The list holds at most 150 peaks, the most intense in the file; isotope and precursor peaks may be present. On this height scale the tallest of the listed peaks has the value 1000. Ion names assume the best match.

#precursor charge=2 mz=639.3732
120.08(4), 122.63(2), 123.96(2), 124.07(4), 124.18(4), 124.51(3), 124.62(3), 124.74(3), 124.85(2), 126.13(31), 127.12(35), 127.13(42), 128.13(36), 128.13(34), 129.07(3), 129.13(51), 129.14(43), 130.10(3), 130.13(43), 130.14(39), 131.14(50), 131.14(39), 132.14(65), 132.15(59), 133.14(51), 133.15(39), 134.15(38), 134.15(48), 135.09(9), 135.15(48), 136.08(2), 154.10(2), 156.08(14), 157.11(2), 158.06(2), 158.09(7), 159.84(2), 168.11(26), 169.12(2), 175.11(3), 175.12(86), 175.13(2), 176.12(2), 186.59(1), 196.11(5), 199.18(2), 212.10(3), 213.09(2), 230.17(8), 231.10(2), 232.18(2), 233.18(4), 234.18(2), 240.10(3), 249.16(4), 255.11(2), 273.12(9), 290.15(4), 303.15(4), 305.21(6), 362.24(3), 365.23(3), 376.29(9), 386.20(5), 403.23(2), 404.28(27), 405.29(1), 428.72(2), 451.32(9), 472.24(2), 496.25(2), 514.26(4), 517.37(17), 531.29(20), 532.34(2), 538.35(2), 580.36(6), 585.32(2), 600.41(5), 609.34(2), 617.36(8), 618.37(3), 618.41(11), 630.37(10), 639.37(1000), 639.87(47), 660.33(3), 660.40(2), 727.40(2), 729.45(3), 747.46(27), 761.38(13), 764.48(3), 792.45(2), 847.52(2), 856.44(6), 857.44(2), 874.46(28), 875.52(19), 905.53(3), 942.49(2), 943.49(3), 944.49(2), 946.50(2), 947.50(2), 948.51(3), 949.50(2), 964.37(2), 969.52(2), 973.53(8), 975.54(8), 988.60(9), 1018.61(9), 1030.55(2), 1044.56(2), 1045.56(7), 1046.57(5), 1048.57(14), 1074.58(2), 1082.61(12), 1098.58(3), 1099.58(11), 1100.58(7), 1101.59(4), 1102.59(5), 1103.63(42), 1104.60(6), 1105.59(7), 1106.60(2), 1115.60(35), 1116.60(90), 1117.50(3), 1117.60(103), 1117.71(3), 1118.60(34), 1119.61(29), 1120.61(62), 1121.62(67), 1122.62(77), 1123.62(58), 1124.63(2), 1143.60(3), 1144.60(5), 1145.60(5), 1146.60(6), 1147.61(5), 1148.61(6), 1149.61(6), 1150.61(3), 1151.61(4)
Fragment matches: 126.13 is reporter ion; 127.12 is reporter ion; 127.13 is reporter ion; 128.13 is reporter ion; 128.13 is reporter ion; 129.13 is reporter ion; 129.14 is reporter ion; 130.13 is reporter ion; 130.14 is reporter ion; 131.14 is reporter ion; 131.14 is reporter ion; 132.14 is reporter ion; 132.15 is reporter ion; 133.14 is reporter ion; 133.15 is reporter ion; 134.15 is reporter ion; 134.15 is reporter ion; 135.15 is reporter ion; 157.11 is y1-H2O; 158.09 is y1-NH3; 175.12 is y1; 176.12 is y1 isotope; 273.12 is y2-NH3; 290.15 is y2; 305.21 is cleaved tag; 376.29 is a1; 386.20 is y3-NH3; 403.23 is y3; 404.28 is b1; 405.29 is b1 isotope; 472.24 is int LTEQ; 514.26 is y4-NH3; 517.37 is b2; 531.29 is y4; 600.41 is b3-H2O; 618.41 is b3; 630.37 is parent-H2O^2; 639.37 is parent^2; 639.87 is parent^2 isotope; 660.33 is y5; 729.45 is b4-H2O; 747.46 is b4; 761.38 is y6; 847.52 is a5; 874.46 is y7; 875.52 is b5; 988.60 is b6; 1103.63 is b7
Top candidate: [+304.2071]-VLTEQLDR
Confidence: 0.99
PTMs: a TMTpro tag on the N-terminus
Monoisotopic mass: 1276.7312 Da
Bonds covered: 7 of 7
Taxon: Mus musculus
Residues whose order the peaks leave open: none

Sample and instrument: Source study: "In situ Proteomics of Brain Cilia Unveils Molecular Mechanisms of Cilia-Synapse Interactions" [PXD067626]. Species sampled: Mus musculus. Recorded for this sample: extract: streptavidin-enriched biotinylated proteins; fraction: fraction 4. Digest: trypsin. Fragmentation type: HCD.